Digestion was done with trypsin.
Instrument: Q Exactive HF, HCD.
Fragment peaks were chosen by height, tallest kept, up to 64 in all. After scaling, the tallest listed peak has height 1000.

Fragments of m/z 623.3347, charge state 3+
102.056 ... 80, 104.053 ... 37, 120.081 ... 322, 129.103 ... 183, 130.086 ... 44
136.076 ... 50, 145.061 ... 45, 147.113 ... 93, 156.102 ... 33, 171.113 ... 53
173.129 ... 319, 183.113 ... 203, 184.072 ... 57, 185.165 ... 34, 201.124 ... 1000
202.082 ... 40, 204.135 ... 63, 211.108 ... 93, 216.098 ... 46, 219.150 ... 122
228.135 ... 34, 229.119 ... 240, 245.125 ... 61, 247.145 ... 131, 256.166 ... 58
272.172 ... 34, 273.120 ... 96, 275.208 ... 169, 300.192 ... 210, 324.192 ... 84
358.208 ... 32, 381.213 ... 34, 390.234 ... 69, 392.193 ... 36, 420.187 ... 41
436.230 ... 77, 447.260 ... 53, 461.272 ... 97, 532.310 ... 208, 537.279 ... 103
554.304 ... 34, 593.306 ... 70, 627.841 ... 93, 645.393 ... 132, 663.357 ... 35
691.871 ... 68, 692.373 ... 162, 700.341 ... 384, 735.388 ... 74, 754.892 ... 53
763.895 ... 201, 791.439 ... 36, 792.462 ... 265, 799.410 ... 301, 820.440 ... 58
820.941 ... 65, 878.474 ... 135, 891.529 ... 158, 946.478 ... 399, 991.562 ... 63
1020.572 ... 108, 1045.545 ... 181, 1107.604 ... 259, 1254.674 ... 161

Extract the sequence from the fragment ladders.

For precursor m/z 623.3347 and charge 3+: neutral mass 1866.982 Da.

Take water plus a proton (19.018) as the start and read the y series from the C-terminus:
y1 147.113: +128.095 = K
y2 275.208: +128.095 = K
y3 390.234: +115.026 = D
y4 461.272: +71.038 = A
y5 532.310: +71.038 = A
y6 645.393: +113.083 = L/I
y7 792.462: +147.069 = F
y8 891.529: +99.067 = V
y9 1020.572: +129.043 = E
y10 1107.604: +87.032 = S
y11 1254.674: +147.070 = F
Last y ion to MH+: 613.32 = an open gap

What the steps support is <gap 613.32>FSEVFLAADKK; they leave the rest open. Mass does not tell L from I, so L stands for either.

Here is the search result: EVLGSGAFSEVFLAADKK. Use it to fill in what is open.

613.32 = EVLGSGA (calculated 613.307)
Its calculated mass is 1866.973 Da, and the precursor gives 1866.982.

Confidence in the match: 99%
Ions assigned: 147.11 [y1] | 275.21 [y2] | 390.23 [y3] | 461.27 [y4] | 532.31 [y5] | 645.39 [y6] | 792.46 [y7] | 891.53 [y8] | 1020.57 [y9] | 1107.60 [y10] | 554.30 [y10^2] | 1254.67 [y11] | 627.84 [y11^2] | 663.36 [y12^2] | 691.87 [y13^2] | 735.39 [y14^2] | 763.90 [y15^2] | 820.44 [y16^2] | 229.12 [b2] | 129.10 [y1-H2O] | 130.09 [y1-NH3] | 754.89 [y15-H2O^2] | 211.11 [b2-H2O] | 324.19 [b3-H2O] | 381.21 [b4-H2O] | 102.06 [a1] | 201.12 [a2] | 145.06 [int. GS] | 171.11 [int. LG] | 184.07 [int. GSG-H2O] | 202.08 [int. GSG] | 216.10 [int. SGA] | 219.15 [int. VF-CO] | 247.15 [int. VF] | 256.17 [int. LAA] | 273.12 [int. GSGA] | 120.08 [imm(F)] | 820.94 [y16^2 M+1]